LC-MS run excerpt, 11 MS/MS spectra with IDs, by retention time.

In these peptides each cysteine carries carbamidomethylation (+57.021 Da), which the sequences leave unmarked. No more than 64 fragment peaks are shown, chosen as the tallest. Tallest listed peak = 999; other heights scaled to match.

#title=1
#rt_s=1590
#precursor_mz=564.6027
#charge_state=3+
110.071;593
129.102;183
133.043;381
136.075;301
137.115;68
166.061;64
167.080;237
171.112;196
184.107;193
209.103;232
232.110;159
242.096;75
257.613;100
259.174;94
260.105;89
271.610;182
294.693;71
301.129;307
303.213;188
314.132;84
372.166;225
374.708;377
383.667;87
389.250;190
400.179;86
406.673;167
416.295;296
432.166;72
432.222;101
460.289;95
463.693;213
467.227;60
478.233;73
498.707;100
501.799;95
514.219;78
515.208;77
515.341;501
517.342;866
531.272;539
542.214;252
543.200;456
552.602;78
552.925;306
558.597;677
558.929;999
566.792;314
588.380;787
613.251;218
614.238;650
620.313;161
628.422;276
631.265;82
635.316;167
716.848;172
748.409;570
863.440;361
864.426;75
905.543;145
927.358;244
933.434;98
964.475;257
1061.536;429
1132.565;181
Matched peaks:
303.213 → y2 +RK
416.295 → y3 +I
517.342 → y4 +T
259.174 → y4++
588.380 → y5 +A
294.693 → y5++
748.409 → y6 +C
374.708 → y6++
863.440 → y7 +D
432.222 → y7++
964.475 → y8 +T
1061.536 → y9 +P
531.272 → y9++
1132.565 → y10 +A
566.792 → y10++
635.316 → y11++ +H
716.848 → y12++ +Y
478.233 → y12+++
260.105 → b2 +QM
631.265 → b5 +YHA
129.102 → y1-H2O
242.096 → b2-H2O
542.214 → b4-H2O
543.200 → b4-NH3
271.610 → b4-H2O++
613.251 → b5-H2O
614.238 → b5-NH3
406.673 → b7-NH3++
927.358 → b8-NH3
463.693 → b8-H2O++
232.110 → a2
558.597 → prec-H2O+++
558.929 → prec-NH3+++
209.103 → internal-HA
301.129 → internal-YH
314.132 → internal-PTD
372.166 → internal-YHA
432.166 → internal-MYH
110.071 → H immonium
133.043 → C(cam) immonium
136.075 → Y immonium
Putative peptide: QMYHAPTDCATIRK
Match probability: 0.99
Modifications: only the fixed ones

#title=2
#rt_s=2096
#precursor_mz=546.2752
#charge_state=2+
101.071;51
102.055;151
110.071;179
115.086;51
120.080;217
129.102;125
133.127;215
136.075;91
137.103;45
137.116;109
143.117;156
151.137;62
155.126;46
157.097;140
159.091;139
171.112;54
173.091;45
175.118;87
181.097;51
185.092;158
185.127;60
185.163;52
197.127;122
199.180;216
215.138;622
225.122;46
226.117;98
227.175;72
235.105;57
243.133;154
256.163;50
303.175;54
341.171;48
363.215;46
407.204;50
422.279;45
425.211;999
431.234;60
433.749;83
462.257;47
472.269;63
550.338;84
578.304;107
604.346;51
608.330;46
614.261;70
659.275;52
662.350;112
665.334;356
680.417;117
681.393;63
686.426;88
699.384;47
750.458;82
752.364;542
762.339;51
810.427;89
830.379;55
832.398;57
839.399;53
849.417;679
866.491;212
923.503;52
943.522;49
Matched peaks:
175.118 → y1 +R
303.175 → y2 +Q
431.234 → y3 +Q
578.304 → y4 +F
665.334 → y5 +S
752.364 → y6 +S
849.417 → y7 +P
425.211 → y7++
243.133 → b2 +EL
832.398 → y7-NH3
225.122 → b2-H2O
102.055 → a1
215.138 → a2
157.097 → internal-PS-CO
185.092 → internal-PS
235.105 → internal-SF
101.071 → Q immonium
120.080 → F immonium
Putative peptide: ELPSSFQQR
Match probability: 0.99
Modifications: none

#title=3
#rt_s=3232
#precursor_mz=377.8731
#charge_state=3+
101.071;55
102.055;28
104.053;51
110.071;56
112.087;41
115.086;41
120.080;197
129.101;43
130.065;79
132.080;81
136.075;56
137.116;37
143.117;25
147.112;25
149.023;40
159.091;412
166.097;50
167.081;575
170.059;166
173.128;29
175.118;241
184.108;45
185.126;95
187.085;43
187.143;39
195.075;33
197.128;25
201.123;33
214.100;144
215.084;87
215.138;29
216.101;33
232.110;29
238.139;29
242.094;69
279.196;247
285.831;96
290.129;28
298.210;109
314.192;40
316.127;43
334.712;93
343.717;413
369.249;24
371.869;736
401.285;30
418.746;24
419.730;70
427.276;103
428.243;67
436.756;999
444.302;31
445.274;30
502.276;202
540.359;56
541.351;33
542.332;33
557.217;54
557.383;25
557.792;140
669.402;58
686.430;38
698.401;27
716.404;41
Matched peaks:
175.118 → y1 +R
444.302 → y3 +LR
557.383 → y4 +I
279.196 → y4++
686.430 → y5 +E
343.717 → y5++
436.756 → y6++ +W
502.276 → y7++ +M
314.192 → y2-NH3
427.276 → y3-NH3
540.359 → y4-NH3
669.402 → y5-NH3
334.712 → y5-H2O++
428.243 → y6-NH3++
242.094 → b2-H2O
557.217 → b4-H2O
101.071 → a1
232.110 → a2
371.869 → prec-H2O+++
316.127 → internal-WE
102.055 → E immonium
104.053 → M immonium
112.087 → R-NH3 immonium
159.091 → W immonium
Putative peptide: QMWEILRR
Match probability: 0.99
Modifications: none

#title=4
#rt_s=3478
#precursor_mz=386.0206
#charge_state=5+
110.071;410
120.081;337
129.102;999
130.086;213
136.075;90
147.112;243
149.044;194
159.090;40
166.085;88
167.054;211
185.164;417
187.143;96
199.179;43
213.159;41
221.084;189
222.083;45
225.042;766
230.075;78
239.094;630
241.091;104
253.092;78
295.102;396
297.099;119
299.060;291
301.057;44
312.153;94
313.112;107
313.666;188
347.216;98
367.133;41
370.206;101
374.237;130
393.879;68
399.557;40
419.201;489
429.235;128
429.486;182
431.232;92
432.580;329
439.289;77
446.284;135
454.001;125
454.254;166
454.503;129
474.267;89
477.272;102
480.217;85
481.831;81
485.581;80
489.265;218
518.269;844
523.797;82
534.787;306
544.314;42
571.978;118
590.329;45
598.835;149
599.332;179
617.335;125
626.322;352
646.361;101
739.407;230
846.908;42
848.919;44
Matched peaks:
147.112 → y1 +K
374.237 → y3 +NL
489.265 → y4 +D
626.322 → y5 +H
313.666 → y5++
739.407 → y6 +L
370.206 → y6++
477.272 → y8++ +TI
534.787 → y9++ +D
598.835 → y10++ +K
399.557 → y10+++
432.580 → y11+++ +V
571.978 → y14+++ +FRD
213.159 → b2 +LV
129.102 → y1-H2O
130.086 → y1-NH3
185.164 → a2
367.133 → internal-HDN
419.201 → internal-FRD
480.217 → internal-LHDN
518.269 → internal-VFRD
110.071 → H immonium
120.081 → F immonium
599.332 → y10++ isotope
Putative peptide: LVFRDVKDTILHDNLK
Match probability: 0.99
Modifications: none

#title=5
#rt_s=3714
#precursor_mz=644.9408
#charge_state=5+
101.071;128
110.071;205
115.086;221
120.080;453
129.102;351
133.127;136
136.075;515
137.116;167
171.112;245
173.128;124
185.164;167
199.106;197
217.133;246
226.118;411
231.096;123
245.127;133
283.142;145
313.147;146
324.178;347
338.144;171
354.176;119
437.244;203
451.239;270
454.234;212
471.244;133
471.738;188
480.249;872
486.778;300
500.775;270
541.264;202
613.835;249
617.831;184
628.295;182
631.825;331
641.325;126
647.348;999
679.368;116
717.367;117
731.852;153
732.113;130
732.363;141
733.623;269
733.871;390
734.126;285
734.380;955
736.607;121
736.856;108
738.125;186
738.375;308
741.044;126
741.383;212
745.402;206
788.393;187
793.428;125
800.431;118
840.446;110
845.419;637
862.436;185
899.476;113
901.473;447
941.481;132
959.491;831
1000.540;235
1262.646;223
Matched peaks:
647.348 → y5
324.178 → y5++
734.380 → y6 +S
862.436 → y7 +Q
959.491 → y8 +P
480.249 → y8++
741.044 → y19+++
199.106 → b2 +TP
313.147 → b4 +GG
641.325 → b7 +AKE
788.393 → b8 +F
901.473 → b9 +L
451.239 → b9++
1000.540 → b10 +V
500.775 → b10++
129.102 → y1-H2O
845.419 → y7-NH3
941.481 → y8-H2O
471.244 → y8-H2O++
471.738 → y8-NH3++
171.112 → a2
226.118 → internal-PQ
354.176 → internal-PQQ
101.071 → Q immonium
120.080 → F immonium
136.075 → Y immonium
741.383 → y19+++ isotope
Putative peptide: TPGGAKEFLVPSREPGKFYSLPQSPQQFK
Match probability: 0.90
Modifications: none

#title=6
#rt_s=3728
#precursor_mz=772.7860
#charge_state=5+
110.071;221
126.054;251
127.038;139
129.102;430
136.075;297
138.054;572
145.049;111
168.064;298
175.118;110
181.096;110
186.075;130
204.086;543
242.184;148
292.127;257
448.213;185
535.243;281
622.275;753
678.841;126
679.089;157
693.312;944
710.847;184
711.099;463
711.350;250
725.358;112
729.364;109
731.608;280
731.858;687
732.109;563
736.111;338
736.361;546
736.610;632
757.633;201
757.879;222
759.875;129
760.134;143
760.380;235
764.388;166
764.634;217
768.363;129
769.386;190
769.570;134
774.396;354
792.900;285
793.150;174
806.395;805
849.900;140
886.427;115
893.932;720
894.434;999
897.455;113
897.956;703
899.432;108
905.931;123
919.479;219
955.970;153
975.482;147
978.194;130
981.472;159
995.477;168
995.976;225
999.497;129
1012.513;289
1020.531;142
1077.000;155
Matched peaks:
175.118 → y1 +R
448.213 → y4 +GTD
535.243 → y5 +S
622.275 → y6 +S
693.312 → y7 +A
806.395 → y8 +L
919.479 → y9 +I
1020.531 → y10 +T
242.184 → b2 +LK
995.477 → y18-NH3++
769.386 → prec-NH3^5
110.071 → H immonium
995.976 → y18-NH3++ isotope
Putative peptide: LKLHTFESHKDEIFQVHWSPHNETILASSGTDR
Match probability: 0.90
Modifications: none

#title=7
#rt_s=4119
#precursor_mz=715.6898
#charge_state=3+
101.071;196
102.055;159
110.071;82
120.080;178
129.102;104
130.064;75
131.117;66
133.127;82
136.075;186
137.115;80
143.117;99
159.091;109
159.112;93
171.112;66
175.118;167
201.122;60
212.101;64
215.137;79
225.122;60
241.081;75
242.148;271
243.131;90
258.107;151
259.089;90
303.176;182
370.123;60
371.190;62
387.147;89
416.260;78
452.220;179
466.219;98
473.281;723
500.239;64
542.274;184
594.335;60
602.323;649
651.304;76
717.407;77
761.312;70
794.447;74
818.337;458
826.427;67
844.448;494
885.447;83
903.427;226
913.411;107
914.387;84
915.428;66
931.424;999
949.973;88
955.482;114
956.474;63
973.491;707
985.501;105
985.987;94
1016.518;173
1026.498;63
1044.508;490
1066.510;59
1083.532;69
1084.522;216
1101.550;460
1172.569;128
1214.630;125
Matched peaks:
175.118 → y1 +R
303.176 → y2 +Q
416.260 → y3 +L
473.281 → y4 +G
602.323 → y5 +E
844.448 → y7 +EL
973.491 → y8 +E
1101.550 → y9 +Q
1214.630 → y10 +L
761.312 → b6
818.337 → b7 +G
931.424 → b8 +L
466.219 → b8++
1044.508 → b9 +L
1172.569 → b10 +Q
651.304 → b11++ +E
955.482 → y8-H2O
956.474 → y8-NH3
1083.532 → y9-H2O
1084.522 → y9-NH3
542.274 → y9-H2O++
913.411 → b8-H2O
1026.498 → b9-H2O
102.055 → a1
903.427 → a8
1016.518 → a9
143.117 → internal-GL-CO
171.112 → internal-GL
215.137 → internal-EL-CO
225.122 → internal-EL-H2O
241.081 → internal-EE-H2O
242.148 → internal-LQ
243.131 → internal-EL
258.107 → internal-QE
259.089 → internal-EE
371.190 → internal-LQE
387.147 → internal-QEE
101.071 → Q immonium
Putative peptide: EMRETNGLLQEELEGLQR
Match probability: 0.99
Modifications: none

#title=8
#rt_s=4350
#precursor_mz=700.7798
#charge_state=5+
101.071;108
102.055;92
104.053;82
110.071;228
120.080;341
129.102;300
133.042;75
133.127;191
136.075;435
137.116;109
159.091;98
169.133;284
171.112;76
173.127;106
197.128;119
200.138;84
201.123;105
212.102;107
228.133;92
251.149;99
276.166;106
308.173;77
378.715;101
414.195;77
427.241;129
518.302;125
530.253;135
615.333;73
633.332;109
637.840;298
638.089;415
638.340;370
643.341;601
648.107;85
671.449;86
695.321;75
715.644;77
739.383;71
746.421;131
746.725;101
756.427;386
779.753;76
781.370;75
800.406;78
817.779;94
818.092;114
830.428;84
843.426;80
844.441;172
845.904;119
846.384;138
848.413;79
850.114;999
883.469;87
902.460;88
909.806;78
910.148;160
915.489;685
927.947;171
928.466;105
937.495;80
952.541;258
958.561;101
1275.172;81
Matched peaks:
518.302 → y4
633.332 → y5 +D
746.421 → y6 +L
958.561 → y8 +LV
746.725 → y20+++
779.753 → y21+++ +V
817.779 → y22+++ +N
850.114 → y23+++ +P
915.489 → y25+++ +PV
530.253 → b5
643.341 → b6 +I
756.427 → b7 +L
378.715 → b7++
427.241 → b8++ +P
952.541 → b9 +V
414.195 → internal-DGQI
101.071 → Q immonium
110.071 → H immonium
133.042 → C(cam) immonium
Putative peptide: TKDGQILPVPNVVVRDVACGANHTLVLDSQKR
Match probability: 0.90
Modifications: only the fixed ones

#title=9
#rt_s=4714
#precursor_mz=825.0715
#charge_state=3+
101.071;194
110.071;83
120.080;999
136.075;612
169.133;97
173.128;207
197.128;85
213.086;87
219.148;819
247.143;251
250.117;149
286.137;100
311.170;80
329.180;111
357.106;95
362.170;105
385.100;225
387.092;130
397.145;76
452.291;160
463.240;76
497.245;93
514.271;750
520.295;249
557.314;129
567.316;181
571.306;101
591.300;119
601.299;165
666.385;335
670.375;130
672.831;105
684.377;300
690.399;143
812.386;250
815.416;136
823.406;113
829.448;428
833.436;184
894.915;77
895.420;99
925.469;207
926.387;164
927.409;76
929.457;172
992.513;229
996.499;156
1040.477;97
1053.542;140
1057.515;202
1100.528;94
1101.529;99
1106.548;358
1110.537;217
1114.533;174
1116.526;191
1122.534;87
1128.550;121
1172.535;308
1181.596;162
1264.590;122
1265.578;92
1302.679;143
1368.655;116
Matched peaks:
514.271 → y4
684.377 → y6 +GL
815.416 → y7 +M
929.457 → y8 +N
1057.515 → y9 +Q
1128.550 → y10 +A
1114.533 → y20++
601.299 → b6
812.386 → b8 +PN
925.469 → b9 +I
1053.542 → b10 +Q
1181.596 → b11 +Q
497.245 → y4-NH3
1040.477 → y9-NH3
286.137 → internal-VGE
101.071 → Q immonium
120.080 → F immonium
136.075 → Y immonium
Putative peptide: FPAVGEPNIQQYAQNMGLPQNR as its M+1 isotope
Match probability: 0.90
Modifications: none

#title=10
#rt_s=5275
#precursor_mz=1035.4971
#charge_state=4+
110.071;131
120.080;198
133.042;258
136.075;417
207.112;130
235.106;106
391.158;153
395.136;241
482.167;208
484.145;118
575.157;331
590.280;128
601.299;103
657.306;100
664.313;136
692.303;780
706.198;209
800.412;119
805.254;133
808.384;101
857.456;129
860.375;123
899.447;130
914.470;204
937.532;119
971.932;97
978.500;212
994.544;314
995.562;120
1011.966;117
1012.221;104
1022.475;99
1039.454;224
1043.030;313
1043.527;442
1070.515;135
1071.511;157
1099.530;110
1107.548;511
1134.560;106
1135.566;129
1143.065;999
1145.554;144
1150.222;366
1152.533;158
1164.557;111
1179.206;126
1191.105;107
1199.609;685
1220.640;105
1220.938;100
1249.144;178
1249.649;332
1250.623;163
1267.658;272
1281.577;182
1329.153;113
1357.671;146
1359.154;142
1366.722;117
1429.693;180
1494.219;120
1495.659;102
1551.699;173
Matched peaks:
857.456 → y14++
914.470 → y15++ +N
978.500 → y16++ +Q
1043.030 → y17++ +E
1107.548 → y18++ +E
1143.065 → y19++ +A
1199.609 → y20++ +I
1249.144 → y21++ +V
1329.153 → y22++ +C
1357.671 → y23++ +G
1429.693 → y25++ +GS
1494.219 → y26++ +E
235.106 → b2 +YA
395.136 → b3 +C
482.167 → b4 +S
692.303 → b6 +PL
1039.454 → b9 +PSY
1152.533 → b10 +L
1281.577 → b11 +E
800.412 → y6-NH3
1134.560 → y19-NH3++
1191.105 → y20-NH3++
207.112 → a2
664.313 → a6
590.280 → internal-PSYLE
110.071 → H immonium
120.080 → F immonium
133.042 → C(cam) immonium
136.075 → Y immonium
1043.527 → y17++ isotope
1249.649 → y21++ isotope
Putative peptide: YACSPLPSYLEGSGCVIAEEQNSQTPLRDVCFHLLK
Match probability: 0.90
Modifications: only the fixed ones

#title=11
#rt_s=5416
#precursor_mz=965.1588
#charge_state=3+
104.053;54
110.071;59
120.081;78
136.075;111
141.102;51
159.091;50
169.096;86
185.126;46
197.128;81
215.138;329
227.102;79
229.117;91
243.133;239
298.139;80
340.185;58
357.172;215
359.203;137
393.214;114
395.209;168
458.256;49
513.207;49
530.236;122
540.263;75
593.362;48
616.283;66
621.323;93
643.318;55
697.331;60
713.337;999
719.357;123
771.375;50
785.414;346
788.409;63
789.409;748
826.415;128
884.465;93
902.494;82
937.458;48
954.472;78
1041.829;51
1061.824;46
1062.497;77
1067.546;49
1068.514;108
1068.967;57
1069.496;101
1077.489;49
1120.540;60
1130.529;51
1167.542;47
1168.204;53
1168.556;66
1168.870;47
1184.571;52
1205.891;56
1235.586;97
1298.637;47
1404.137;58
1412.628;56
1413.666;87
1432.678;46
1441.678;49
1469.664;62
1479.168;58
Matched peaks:
359.203 → y3 +PSR
616.283 → y5 +PC
713.337 → y6 +P
357.172 → y6++
826.415 → y7 +L
954.472 → y8 +Q
1068.514 → y9 +N
185.126 → b2 +AI
530.236 → b5 +CNA
643.318 → b6 +L
884.465 → b9 +AAV
937.458 → y8-NH3
513.207 → b5-NH3
697.331 → b7-NH3
340.185 → internal-PEI
Putative peptide: AICNALAAVETPEITSALNQLPPCPSR
Match probability: 0.90
Modifications: only the fixed ones

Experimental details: Sampled organism(s): Homo sapiens. Recorded for this sample: extract: whole proteome; method: triplex SILAC (light/medium/heavy), basic reversed-phase fractionation, Q Exactive; silac mix: light lenalidomide 1 uM, medium lenalidomide 10 uM, heavy DMSO; fraction: 19. Proteolytic enzyme: trypsin. For these spectra the fragmentation method was HCD.